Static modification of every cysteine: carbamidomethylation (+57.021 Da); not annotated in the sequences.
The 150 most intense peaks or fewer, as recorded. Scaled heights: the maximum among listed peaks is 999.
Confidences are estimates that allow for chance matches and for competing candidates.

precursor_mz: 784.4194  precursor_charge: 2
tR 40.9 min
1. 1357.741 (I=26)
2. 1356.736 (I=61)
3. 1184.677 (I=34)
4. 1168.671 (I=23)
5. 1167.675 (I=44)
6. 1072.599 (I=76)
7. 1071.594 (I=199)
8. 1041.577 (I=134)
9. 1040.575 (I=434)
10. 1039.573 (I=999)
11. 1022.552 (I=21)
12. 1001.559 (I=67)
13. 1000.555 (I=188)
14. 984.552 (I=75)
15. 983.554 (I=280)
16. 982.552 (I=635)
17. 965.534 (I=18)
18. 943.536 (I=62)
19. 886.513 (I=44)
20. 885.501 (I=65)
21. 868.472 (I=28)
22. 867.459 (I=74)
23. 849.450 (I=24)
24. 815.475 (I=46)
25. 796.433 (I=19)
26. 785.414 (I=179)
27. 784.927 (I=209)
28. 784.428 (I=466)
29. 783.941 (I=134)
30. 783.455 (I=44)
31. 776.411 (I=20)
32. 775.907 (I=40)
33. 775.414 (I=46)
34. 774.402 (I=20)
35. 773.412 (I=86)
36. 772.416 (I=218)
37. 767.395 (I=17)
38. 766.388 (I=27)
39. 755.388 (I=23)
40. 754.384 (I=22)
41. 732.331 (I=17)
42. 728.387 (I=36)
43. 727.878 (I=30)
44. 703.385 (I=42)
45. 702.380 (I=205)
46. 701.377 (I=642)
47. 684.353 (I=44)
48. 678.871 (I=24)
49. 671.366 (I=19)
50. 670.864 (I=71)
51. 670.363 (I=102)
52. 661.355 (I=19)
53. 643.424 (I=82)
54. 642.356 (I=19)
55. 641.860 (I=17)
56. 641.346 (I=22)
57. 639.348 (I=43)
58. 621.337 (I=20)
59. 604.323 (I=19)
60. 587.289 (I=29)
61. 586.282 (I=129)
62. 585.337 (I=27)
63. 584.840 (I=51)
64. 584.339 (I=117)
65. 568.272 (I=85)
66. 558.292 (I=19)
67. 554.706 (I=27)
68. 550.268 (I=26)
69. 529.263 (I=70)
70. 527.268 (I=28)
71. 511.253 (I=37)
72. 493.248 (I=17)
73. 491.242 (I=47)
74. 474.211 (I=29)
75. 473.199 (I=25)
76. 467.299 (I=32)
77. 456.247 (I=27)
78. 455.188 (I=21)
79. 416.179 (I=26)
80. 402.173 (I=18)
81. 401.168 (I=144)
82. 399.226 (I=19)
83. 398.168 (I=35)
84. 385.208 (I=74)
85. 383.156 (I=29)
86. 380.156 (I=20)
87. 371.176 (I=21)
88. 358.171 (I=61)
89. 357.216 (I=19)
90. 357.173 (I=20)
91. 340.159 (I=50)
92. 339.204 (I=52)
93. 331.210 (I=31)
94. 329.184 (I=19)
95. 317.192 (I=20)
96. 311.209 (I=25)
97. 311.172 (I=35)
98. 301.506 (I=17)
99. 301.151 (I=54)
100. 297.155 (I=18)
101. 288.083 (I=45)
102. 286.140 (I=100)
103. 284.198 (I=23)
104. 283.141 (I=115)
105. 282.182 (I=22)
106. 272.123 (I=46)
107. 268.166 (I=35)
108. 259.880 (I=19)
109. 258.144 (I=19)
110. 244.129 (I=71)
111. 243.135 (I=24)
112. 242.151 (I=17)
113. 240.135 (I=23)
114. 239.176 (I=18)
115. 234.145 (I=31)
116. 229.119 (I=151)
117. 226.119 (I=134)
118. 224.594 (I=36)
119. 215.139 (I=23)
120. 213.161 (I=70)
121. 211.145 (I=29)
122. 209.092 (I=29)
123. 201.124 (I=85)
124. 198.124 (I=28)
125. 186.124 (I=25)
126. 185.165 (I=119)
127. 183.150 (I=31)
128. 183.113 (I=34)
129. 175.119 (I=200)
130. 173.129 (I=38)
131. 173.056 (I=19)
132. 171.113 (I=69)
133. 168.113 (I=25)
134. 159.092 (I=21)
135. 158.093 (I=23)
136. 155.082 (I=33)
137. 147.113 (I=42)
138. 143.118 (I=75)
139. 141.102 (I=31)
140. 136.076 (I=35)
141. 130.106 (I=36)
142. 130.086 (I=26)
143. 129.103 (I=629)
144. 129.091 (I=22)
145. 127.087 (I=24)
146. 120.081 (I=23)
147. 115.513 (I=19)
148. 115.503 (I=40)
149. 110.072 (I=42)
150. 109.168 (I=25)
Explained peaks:
- y1 +R, 175.119
- y3 +GV, 331.210
- y4 +C, 491.242
- y5 +L, 604.323
- y6 +P, 701.377
- y7 +A, 772.416
- y8 +L, 885.501
- y9 +P, 982.552
- y10 +G, 1039.573
- y11 +K, 1167.675
- y11²⁺, 584.339
- y13²⁺ +GD, 670.363
- y14²⁺ +D, 727.878
- b2 +LD, 229.119
- b3 +G, 286.140
- b4 +D, 401.168
- b5 +K, 529.263
- b6 +G, 586.282
- b9 +PLA, 867.459
- y1-NH3, 158.093
- y4-NH3, 474.211
- y6-NH3, 684.353
- y7-NH3, 755.388
- y9-NH3, 965.534
- y10-NH3, 1022.552
- y13-H2O²⁺, 661.355
- b4-H2O, 383.156
- b5-H2O, 511.253
- b6-H2O, 568.272
- b9-H2O, 849.450
- a2, 201.124
- a3, 258.144
- a6, 558.292
- precursor-H2O²⁺, 775.414
- internal GP-CO, 127.087
- internal GP, 155.082
- internal DG, 173.056
- internal PL-CO, 183.150
- internal KG, 186.124
- internal PL, 211.145
- internal DK, 244.129
- internal GPL, 268.166
- internal PLA, 282.182
- internal DGD, 288.083
- internal GDK, 301.151
- internal GPLA, 339.204
- internal GDKG, 358.171
- internal PLC, 371.176
- internal DGDK, 416.179
- internal PLCGV, 527.268
- b4 iso1, 402.173
- y11²⁺ iso1, 584.840
- y11²⁺ iso2, 585.337
- b6 iso1, 587.289
- y13²⁺ iso1, 670.864
- y13²⁺ iso2, 671.366
- y6 iso1, 702.380
- y6 iso2, 703.385
- y7 iso1, 773.412
- y9 iso1, 983.554
- y9 iso2, 984.552
- y10 iso1, 1040.575
- y10 iso2, 1041.577
- y11 iso1, 1168.671
Possible sequences:
1. LDGDKGPLAPLCGVR | 99%
Modified residues: only the fixed ones
Formula: C67H114N20O21S
Precursor mass error: +3.5 ppm
Explained intensity: 57%
Order not fixed by the main ion series: G13-V14
Likely co-fragmented peptide: LVGDIAGGAGDLGGKLR, 2+, precursor 784.95. Ions: b2 213.161, b4 385.208, y6 643.424, y8 815.475, y9 886.513, y10 943.536, y11 1000.555, y12 1071.594, y13 1184.677

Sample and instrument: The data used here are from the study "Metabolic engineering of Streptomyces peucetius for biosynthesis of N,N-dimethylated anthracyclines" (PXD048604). This one is from Streptomyces peucetius subsp. caesius. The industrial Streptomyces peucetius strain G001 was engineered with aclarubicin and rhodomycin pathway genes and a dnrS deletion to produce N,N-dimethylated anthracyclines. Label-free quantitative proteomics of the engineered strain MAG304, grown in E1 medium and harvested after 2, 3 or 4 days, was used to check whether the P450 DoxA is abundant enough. The digest was prepared with trypsin. Instrument: Q Exactive HF (fragmentation by HCD).